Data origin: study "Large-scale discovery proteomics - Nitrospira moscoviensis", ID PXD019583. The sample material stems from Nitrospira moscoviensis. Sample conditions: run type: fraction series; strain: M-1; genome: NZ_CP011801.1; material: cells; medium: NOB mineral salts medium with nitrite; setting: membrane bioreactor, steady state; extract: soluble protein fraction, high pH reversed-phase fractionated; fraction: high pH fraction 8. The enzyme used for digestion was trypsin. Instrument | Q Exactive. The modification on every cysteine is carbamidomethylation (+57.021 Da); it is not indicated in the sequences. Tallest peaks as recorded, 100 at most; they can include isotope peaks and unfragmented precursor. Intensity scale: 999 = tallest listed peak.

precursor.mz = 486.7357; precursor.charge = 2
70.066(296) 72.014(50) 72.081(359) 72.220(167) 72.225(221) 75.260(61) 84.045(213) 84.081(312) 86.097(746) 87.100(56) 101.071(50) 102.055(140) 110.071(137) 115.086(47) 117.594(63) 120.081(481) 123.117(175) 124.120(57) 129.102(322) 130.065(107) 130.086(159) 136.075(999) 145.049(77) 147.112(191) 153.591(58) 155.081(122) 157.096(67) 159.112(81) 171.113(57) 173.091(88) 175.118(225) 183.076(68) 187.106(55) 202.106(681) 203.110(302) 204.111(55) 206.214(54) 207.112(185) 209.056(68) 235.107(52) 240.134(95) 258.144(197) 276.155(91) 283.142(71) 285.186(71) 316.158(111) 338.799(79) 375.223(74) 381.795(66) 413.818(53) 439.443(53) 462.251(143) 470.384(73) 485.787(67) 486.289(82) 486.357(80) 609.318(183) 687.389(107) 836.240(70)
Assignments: imm V at 72.08; imm E-H2O at 84.05; imm K-NH3 at 84.08; a1 at 102.06; imm F at 120.08; y1-H2O at 129.10; y1-NH3 at 130.09; imm Y at 136.08; y1 at 147.11; a2 at 173.09; b2-H2O at 183.08; y2-H2O at 258.14; y2 at 276.16; y3 at 375.22; y4 at 462.25; y5 at 609.32
ID: EAYFSVEK [very strong, 99%]
Modifications: none
Residues the ladder does not order: E1-Y3